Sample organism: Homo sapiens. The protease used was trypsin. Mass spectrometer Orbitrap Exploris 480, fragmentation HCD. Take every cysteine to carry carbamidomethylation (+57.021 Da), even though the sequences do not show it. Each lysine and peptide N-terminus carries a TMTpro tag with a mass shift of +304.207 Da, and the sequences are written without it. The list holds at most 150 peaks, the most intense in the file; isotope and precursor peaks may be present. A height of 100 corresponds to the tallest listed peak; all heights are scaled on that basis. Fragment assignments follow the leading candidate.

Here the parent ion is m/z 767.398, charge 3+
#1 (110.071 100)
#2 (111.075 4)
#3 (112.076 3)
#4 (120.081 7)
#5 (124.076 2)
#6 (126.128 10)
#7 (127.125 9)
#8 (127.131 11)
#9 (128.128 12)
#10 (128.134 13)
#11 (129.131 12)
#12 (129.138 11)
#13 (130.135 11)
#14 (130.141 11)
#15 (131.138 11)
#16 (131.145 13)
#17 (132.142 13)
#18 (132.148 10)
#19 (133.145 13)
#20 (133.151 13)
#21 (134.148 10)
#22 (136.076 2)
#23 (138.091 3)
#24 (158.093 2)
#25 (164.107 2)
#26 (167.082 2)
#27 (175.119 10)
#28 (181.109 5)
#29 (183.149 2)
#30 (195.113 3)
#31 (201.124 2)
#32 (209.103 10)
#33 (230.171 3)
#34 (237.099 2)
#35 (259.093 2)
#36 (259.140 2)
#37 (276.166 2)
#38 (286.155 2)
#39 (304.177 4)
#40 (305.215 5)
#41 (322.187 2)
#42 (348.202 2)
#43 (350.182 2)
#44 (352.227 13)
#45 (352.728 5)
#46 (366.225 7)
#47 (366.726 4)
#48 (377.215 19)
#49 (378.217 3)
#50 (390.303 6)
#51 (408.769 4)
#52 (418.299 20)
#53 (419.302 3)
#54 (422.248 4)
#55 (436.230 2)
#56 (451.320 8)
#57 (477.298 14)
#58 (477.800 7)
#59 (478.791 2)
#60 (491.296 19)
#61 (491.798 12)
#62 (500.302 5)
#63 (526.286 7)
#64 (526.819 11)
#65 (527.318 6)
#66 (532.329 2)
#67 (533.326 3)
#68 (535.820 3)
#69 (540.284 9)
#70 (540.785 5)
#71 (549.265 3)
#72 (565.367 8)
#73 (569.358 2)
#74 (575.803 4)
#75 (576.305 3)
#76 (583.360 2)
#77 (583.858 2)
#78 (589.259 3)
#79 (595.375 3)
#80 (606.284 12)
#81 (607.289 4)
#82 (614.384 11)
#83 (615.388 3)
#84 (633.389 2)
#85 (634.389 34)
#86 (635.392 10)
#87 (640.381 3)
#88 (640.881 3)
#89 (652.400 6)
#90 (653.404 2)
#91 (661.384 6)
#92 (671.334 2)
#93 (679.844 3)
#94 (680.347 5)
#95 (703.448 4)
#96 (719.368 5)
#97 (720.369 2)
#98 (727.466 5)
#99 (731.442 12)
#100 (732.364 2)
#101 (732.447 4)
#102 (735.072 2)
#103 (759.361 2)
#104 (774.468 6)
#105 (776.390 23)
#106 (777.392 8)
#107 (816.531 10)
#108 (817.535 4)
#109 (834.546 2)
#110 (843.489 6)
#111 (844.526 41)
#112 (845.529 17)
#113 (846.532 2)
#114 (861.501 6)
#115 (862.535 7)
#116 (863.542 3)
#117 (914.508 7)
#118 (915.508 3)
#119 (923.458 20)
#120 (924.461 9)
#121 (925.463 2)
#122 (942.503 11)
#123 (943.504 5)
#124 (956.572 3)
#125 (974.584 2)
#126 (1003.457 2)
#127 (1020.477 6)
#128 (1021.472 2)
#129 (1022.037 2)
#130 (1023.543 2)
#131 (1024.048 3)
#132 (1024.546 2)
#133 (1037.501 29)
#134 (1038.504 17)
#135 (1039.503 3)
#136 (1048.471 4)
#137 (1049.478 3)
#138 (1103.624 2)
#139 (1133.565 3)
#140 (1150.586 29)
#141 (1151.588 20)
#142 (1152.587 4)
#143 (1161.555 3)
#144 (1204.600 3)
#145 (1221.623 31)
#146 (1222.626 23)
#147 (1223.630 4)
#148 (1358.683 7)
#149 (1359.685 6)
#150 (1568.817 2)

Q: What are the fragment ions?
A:
  451.32 y1+ +K
  732.36 y3+ +NS[+79.9663]
  942.50 y5+ +LP
  491.30 b1+ +W
  1358.68 b5+
  679.84 b5++
  1568.82 b7+ +LP
  634.39 y3-H3PO4+
  731.44 y4-H3PO4+
  366.23 y4-H3PO4++
  844.53 y5-H3PO4+
  671.33 b5-NH3++
  776.39 b7-NH3++
  1150.59 precursor++
  305.22 intact tag
  126.13 reporter
  127.13 reporter
  127.13 reporter
  128.13 reporter
  128.13 reporter
  129.13 reporter
  129.14 reporter
  130.14 reporter
  130.14 reporter
  131.14 reporter
  131.15 reporter
  132.14 reporter
  132.15 reporter
  133.15 reporter
  133.15 reporter
  134.15 reporter
  366.73 y4-H3PO4++ iso1
  635.39 y3-H3PO4+ iso1
  732.45 y4-H3PO4+ iso1
  845.53 y5-H3PO4+ iso1
  846.53 y5-H3PO4+ iso2
  943.50 y5+ iso1
  1359.69 b5+ iso1

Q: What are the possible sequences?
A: WCDCKLPNS[+79.9663]K
Certainty: probable, 95%
Close rivals: n/a
Another precursor seems to contribute: IDQISIEELDIIYK [z=3] - b2+ 533.33, y2+ 614.38, b3+ 661.38, y3+ 727.47, b4+ 774.47, b5+ 861.50, b6+ 974.58, b7+ 1103.62